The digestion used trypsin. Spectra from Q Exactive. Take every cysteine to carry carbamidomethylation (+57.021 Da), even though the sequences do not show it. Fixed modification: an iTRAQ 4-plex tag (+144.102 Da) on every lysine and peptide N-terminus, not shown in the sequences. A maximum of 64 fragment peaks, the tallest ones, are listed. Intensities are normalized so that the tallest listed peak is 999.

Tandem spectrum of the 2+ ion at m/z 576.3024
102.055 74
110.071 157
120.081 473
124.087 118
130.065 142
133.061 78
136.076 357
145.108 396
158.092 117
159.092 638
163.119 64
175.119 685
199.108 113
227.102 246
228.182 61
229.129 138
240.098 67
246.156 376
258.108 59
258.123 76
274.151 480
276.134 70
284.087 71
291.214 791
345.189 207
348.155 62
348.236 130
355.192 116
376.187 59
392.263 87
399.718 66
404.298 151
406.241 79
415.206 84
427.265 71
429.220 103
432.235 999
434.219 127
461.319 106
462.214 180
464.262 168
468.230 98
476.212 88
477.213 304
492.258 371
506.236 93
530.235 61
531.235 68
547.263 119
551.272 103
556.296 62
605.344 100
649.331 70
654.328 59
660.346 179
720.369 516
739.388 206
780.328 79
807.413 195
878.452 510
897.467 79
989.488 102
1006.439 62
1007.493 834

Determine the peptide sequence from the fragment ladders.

The precursor at m/z 576.3024 with charge 2+ has a neutral mass of 1150.590 Da.

y ions read from the C-terminal end; the starting point is water plus a proton (19.018):
y1 175.119: +156.101 = R
y2 246.156: +71.037 = A
y3 432.235: +186.079 = W
y4 547.263: +115.028 = D
y5 660.346: +113.083 = L/I
y6 807.413: +147.067 = F
y7 878.452: +71.039 = A
Subtract the last y ion from the whole peptide (MH+): 273.15 = E with the terminal +144.10

b ions: N-terminus first, starting mass one proton (1.007):
b1 274.151: +273.144 = E with the terminal +144.10
b2 345.189: +71.038 = A
b3 492.258: +147.069 = F
b4 605.344: +113.086 = L/I
b5 720.369: +115.025 = D
Difference between MH+ less water and the last b ion: 413.22 = an unassigned stretch

The spectrum is assigned to EAFIDWAR, calculated mass 1150.589 Da. Note that the steps do not separate L from I.

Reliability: confident, 99%
Annotation:
m/z 102.055: E immonium
m/z 120.081: F immonium
m/z 145.108: intact tag
m/z 158.092: y1-NH3+
m/z 159.092: W immonium
m/z 175.119: y1+
m/z 229.129: y2-NH3+
m/z 246.156: y2+
m/z 258.123: internal WA
m/z 274.151: b1+
m/z 345.189: b2+
m/z 376.187: internal FID
m/z 415.206: y3-NH3+
m/z 432.235: y3+
m/z 464.262: a3+
m/z 492.258: b3+
m/z 530.235: y4-NH3+
m/z 547.263: y4+
m/z 605.344: b4+
m/z 660.346: y5+
m/z 720.369: b5+
m/z 807.413: y6+
m/z 878.452: y7+